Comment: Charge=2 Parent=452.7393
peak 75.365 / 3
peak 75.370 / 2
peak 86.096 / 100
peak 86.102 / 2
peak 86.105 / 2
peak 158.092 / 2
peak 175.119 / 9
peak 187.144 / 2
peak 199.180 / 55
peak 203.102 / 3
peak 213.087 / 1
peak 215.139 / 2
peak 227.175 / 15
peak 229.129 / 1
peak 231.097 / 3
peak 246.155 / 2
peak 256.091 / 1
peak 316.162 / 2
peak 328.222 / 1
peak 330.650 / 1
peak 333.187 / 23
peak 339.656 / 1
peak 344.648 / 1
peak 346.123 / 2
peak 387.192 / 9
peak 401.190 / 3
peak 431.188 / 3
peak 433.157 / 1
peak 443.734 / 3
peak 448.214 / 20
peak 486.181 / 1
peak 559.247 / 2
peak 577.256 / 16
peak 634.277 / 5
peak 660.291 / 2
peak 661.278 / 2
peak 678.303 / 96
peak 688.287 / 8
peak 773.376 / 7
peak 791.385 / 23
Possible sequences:
1) ILTEDSAR - confident
Modified residues: none; Formula: C37H65N11O15; Calculated mass: 903.4662 Da; Explained intensity: 94%; Neutral mass: 903.464 Da
Assignments:
- 86.10: immonium L/I
- 158.09: y1-NH3
- 175.12: y1
- 187.14: internal LT-CO
- 199.18: a2
- 203.10: internal TE-CO
- 213.09: internal TE-H2O
- 215.14: internal LT
- 227.18: b2
- 229.13: y2-NH3
- 231.10: internal TE
- 246.16: y2
- 316.16: y3-NH3
- 328.22: b3
- 330.65: y6-H2O 2+
- 333.19: y3
- 339.66: y6 2+
- 346.12: internal TED
- 387.19: y7-H2O 2+
- 431.19: y4-NH3
- 433.16: internal TEDS
- 443.73: p-H2O 2+
- 448.21: y4
- 559.25: y5-H2O
- 577.26: y5
- 660.29: y6-H2O
- 661.28: y6-NH3
- 678.30: y6
- 773.38: y7-H2O
- 791.39: y7

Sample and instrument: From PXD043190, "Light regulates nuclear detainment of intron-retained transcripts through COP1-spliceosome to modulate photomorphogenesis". Taxonomy: Arabidopsis thaliana. Sample conditions: genotype: DCS3 overexpression (HA tag); treatment: immunoprecipitation bait DCS3 (HA tag). enzyme=trypsin. Mass spectrometer Orbitrap Fusion, fragmentation HCD.